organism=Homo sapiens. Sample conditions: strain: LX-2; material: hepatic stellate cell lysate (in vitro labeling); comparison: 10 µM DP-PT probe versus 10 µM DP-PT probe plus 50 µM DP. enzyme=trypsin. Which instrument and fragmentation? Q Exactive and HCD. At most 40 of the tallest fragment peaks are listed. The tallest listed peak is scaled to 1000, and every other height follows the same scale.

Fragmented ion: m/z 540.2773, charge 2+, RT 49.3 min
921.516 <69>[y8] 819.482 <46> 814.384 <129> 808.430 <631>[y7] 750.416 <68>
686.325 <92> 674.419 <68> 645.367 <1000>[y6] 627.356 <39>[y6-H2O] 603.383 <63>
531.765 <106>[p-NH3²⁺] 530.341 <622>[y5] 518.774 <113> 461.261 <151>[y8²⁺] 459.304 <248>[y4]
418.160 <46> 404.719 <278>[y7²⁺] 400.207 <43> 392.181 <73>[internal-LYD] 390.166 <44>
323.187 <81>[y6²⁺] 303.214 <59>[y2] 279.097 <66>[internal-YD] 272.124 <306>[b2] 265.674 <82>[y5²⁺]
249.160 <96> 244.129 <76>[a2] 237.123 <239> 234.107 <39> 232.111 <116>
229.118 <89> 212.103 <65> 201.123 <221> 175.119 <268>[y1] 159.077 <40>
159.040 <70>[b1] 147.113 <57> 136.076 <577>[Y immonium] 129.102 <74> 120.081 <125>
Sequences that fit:
#1 [Carbamyl]-DLYDAGVKR	strong, 90%
PTMs: carbamylation on the N-terminus
Elemental formula: C46H74N14O16
Monoisotopic mass: 1078.5407 Da
Precursor mass error: -0.6 ppm
Observed mass: 1078.540 Da
Order taken from the database: G6-V7